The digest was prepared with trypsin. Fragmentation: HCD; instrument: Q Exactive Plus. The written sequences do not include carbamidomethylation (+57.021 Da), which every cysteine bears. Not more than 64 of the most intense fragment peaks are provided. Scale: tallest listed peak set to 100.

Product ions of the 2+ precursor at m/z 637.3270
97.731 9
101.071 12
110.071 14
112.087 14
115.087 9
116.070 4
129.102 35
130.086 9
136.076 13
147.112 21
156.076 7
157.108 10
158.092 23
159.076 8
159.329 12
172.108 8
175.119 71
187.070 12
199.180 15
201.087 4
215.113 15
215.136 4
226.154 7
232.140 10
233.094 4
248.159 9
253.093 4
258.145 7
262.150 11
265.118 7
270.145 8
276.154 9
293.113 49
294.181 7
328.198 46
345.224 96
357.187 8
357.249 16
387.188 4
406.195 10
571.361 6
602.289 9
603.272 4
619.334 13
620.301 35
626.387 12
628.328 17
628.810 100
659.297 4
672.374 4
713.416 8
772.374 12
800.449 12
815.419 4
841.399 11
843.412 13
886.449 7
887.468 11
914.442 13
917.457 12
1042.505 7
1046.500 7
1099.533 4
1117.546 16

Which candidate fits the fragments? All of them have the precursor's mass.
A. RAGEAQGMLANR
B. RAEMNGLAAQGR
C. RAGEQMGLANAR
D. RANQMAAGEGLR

Option B. The number of matched b and y ions is 5 for A, 13 for B, 6 for C and 5 for D.

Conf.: almost certain, 99%
Matched peaks: 628.810 prec-NH3^2+, 175.119 y1, 158.092 y1-NH3, 1117.546 y11, 215.113 y2-NH3, 112.087 imm R-NH3, 843.412 b8, 914.442 b9, 917.457 y9, 101.071 imm Q, 772.374 b7, 232.140 y2, 157.108 y1-H2O, 357.187 b3, 1046.500 y10, 886.449 a9, 1042.505 b10, 815.419 a8, 672.374 y7, 659.297 b6, 1099.533 b11